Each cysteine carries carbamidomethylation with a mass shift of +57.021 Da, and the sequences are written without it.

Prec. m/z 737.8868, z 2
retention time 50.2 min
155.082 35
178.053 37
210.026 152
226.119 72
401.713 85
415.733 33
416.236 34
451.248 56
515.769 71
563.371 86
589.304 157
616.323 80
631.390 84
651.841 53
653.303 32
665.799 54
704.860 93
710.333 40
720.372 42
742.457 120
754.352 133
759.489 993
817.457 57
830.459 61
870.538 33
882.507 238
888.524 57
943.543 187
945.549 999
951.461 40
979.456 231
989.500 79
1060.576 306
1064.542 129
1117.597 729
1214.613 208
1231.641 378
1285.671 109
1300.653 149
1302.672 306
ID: ATANGDGEPVRFLK [99%]
Modified residues: none
Calculated monoisotopic mass: 1473.7576 Da
Precursor error: +1.0 ppm
Share of listed intensity explained: 65%
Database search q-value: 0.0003
Protein match: Glycoside hydrolase (CHLRE_03g171050v5, A0A2K3DX29)
Residues: 12-25
Taxon: Chlamydomonas reinhardtii
Residues the ladder does not order: A1-T2, P9-V10, R11-K14
Peak identities:
mz,ion
155.082,b2-H2O
226.119,b3-H2O
563.371,y4
616.323,y11 2+
651.841,y12 2+
742.457,y6-NH3
759.489,y6
888.524,y7
945.549,y8
1060.576,y9
1117.597,y10
1214.613,y11-NH3
1231.641,y11
1302.672,y12

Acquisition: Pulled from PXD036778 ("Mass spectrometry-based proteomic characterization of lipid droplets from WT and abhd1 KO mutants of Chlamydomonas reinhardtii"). Organism of origin: Chlamydomonas reinhardtii. Recorded for this sample: material: isolated lipid droplets; treatment: nitrogen starvation; genotype: wild type. Protease for the digest: trypsin. Instrument for these spectra: Q Exactive HF.